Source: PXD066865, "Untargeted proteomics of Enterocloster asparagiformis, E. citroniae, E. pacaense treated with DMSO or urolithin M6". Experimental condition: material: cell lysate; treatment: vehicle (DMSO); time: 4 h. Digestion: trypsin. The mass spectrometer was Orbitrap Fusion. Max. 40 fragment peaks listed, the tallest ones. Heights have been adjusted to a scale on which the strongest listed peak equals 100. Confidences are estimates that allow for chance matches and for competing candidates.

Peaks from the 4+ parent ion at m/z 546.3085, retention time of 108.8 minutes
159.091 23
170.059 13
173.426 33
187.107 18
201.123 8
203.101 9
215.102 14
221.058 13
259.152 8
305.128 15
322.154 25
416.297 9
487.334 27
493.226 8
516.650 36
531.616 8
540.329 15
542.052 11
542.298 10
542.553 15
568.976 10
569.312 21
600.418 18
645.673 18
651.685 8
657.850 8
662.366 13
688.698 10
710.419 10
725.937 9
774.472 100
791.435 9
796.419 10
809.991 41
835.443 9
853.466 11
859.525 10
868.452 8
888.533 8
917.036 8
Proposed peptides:
- WYDVAPNLRPEAGLLAIRK: fairly high, 90%
Modified residues: none | Formula: C101H160N28O26 | Calculated mass: 2181.2059 Da | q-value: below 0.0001 | Source protein: 3-isopropylmalate dehydrogenase (leuB, A0A3E2VK75) | Position in protein: 83-101 | Residues whose order the peaks leave open: W1-Y2, P6-L14, I17-K19
Peak labels:
159.091 23 imm. W
170.059 13 ?
173.426 33 ?
187.107 18 internal DV-CO
201.123 8 ?
203.101 9 ?
215.102 14 internal DV
221.058 13 ?
259.152 8 ?
305.128 15 ?
322.154 25 a2
416.297 9 y3
487.334 27 y4
493.226 8 ?
516.650 36 y14+++
531.616 8 ?
540.329 15 y15+++
542.052 11 precursor-NH3++++
542.298 10 precursor-NH3++++ 13C
542.553 15 precursor-NH3++++ 13C2
568.976 10 ?
569.312 21 ?
600.418 18 y5
645.673 18 ?
651.685 8 ?
657.850 8 ?
662.366 13 ?
688.698 10 ?
710.419 10 ?
725.937 9 ?
774.472 100 y14++
791.435 9 ?
796.419 10 ?
809.991 41 y15++
835.443 9 ?
853.466 11 ?
859.525 10 y16++
868.452 8 ?
888.533 8 ?
917.036 8 y17++